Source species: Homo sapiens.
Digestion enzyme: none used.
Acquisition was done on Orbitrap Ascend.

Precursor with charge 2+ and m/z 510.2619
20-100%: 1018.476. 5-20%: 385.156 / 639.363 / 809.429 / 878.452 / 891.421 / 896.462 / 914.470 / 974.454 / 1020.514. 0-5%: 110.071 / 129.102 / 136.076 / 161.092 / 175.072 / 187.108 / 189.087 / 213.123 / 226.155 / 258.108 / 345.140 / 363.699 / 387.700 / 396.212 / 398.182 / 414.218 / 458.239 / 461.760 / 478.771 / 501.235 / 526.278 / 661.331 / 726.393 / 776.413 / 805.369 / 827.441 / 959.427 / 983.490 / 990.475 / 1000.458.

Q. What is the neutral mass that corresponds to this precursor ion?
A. Mass (neutral) 1018.509 Da, computed as (m/z − 1.00728) × 2.

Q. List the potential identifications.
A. KPYHLSTSS (prob. 99%)

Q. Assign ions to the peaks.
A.
| m/z | ion |
|---|---|
| 110.071 | H immonium |
| 136.076 | Y immonium |
| 175.072 | y2-H2O |
| 226.155 | b2 |
| 363.699 | b6^2 |
| 398.182 | internal PYH |
| 526.278 | b4 |
| 639.363 | b5 |
| 726.393 | b6 |
| 809.429 | b7-H2O |
| 827.441 | b7 |
| 891.421 | y8 |
| 896.462 | b8-H2O |
| 914.470 | b8 |

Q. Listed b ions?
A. b2, b4, b5, b6, b7 and b8.

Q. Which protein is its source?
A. Protein ELYS (AHCTF1, Q8WYP5), residues 1017 to 1025.